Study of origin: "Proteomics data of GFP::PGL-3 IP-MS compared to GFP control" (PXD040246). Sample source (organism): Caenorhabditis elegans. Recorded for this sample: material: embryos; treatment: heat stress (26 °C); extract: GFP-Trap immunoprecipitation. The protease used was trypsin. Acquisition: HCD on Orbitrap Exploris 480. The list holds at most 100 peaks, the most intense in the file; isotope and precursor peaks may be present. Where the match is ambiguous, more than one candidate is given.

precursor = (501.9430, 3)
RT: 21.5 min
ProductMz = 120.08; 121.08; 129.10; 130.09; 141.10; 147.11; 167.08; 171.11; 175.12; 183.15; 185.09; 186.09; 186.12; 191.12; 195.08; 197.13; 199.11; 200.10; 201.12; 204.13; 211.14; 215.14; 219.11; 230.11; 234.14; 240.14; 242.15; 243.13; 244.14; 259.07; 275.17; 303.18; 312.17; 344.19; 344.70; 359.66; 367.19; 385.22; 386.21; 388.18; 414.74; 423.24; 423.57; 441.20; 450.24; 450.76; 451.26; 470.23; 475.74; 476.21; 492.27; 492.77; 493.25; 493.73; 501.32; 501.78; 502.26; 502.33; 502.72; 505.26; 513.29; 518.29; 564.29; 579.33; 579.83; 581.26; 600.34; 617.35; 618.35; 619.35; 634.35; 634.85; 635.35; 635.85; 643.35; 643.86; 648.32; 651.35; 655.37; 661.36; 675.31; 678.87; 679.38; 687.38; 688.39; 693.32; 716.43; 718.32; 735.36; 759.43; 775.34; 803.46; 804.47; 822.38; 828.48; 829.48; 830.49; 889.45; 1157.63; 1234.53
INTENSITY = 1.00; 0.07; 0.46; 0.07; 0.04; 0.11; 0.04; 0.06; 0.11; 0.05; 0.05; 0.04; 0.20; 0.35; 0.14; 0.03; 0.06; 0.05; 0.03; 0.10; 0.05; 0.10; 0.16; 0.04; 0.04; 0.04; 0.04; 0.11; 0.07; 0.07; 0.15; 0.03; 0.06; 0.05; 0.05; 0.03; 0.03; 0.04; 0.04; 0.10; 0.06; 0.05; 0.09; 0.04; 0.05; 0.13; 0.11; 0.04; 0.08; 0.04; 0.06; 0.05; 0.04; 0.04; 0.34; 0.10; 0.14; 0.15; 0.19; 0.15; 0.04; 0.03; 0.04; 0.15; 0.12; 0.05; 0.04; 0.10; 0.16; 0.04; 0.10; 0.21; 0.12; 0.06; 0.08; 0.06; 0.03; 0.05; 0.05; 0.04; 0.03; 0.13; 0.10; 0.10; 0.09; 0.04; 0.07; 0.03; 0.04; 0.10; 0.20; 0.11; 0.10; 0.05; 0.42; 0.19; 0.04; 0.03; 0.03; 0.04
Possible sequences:
  FAQGSGKPIITEAGK: 0.99
PTMs: none
Chemical formula: C67H110N18O21
Calculated mass: 1502.8093 Da
Error: -1.4 ppm
Explained intensity: 52%
Measured neutral mass: 1502.807 Da
Stretches of unproven order: G4-K7, P8-I9, T11-E12
Peak identities:
147.11 → y1
204.13 → y2
275.17 → y3
505.26 → y5
618.35 → y6
828.48 → y8
414.74 → y8++
1157.63 → y12
579.33 → y12++
643.35 → y13++
678.87 → y14++
219.11 → b2
129.10 → y1-H2O
130.09 → y1-NH3
186.12 → y2-H2O
600.34 → y6-H2O
634.35 → y13-H2O++
634.85 → y13-NH3++
191.12 → a2
183.15 → internal-PI-CO
186.09 → internal-QG
197.13 → internal-IT-H2O
200.10 → internal-AQ
211.14 → internal-PI
215.14 → internal-IT
120.08 → immonium F
121.08 → immonium F 13C
579.83 → y12++ 13C
635.35 → y13-NH3++ 13C
635.85 → y13-NH3++ 13C2
679.38 → y14++ 13C
829.48 → y8 13C
830.49 → y8 13C2